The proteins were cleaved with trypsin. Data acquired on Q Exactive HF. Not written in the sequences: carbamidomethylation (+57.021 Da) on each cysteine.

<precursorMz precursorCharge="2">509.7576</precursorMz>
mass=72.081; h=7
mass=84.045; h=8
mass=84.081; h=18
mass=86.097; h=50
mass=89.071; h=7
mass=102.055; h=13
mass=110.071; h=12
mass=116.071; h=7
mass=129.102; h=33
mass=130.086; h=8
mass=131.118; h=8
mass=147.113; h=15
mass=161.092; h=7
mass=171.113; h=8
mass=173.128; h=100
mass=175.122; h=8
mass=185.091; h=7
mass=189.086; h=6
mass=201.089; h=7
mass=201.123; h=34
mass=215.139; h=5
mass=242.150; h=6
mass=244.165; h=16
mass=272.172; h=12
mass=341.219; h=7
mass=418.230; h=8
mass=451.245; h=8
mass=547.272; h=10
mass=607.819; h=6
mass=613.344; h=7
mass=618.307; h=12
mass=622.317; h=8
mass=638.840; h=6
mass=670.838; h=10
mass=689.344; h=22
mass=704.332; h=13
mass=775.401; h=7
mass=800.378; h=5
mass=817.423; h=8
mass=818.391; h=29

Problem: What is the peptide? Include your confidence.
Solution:
1. SLEAAESSPK - secure, 99%

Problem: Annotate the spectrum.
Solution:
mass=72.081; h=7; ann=n/a
mass=84.045; h=8; ann=immonium E-H2O
mass=84.081; h=18; ann=immonium K-NH3
mass=86.097; h=50; ann=immonium L/I
mass=89.071; h=7; ann=n/a
mass=102.055; h=13; ann=immonium E
mass=110.071; h=12; ann=n/a
mass=116.071; h=7; ann=n/a
mass=129.102; h=33; ann=y1-H2O
mass=130.086; h=8; ann=y1-NH3
mass=131.118; h=8; ann=n/a
mass=147.113; h=15; ann=y1
mass=161.092; h=7; ann=n/a
mass=171.113; h=8; ann=n/a
mass=173.128; h=100; ann=a2
mass=175.122; h=8; ann=n/a
mass=185.091; h=7; ann=internal SP
mass=189.086; h=6; ann=n/a
mass=201.089; h=7; ann=internal EA
mass=201.123; h=34; ann=b2
mass=215.139; h=5; ann=n/a
mass=242.150; h=6; ann=n/a
mass=244.165; h=16; ann=y2
mass=272.172; h=12; ann=n/a
mass=341.219; h=7; ann=n/a
mass=418.230; h=8; ann=y4
mass=451.245; h=8; ann=n/a
mass=547.272; h=10; ann=y5
mass=607.819; h=6; ann=n/a
mass=613.344; h=7; ann=n/a
mass=618.307; h=12; ann=y6
mass=622.317; h=8; ann=n/a
mass=638.840; h=6; ann=n/a
mass=670.838; h=10; ann=n/a
mass=689.344; h=22; ann=y7
mass=704.332; h=13; ann=n/a
mass=775.401; h=7; ann=n/a
mass=800.378; h=5; ann=y8-H2O
mass=817.423; h=8; ann=n/a
mass=818.391; h=29; ann=y8

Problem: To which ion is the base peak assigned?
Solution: The peak at m/z 173.128 comes from a2, that is, the first 2 residues (SL), charge 1+, minus CO.

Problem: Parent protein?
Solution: Ig-like domain-containing protein (A0A7M7QQW0), residues 2781 to 2790 (other genes whose proteins hold it: 10).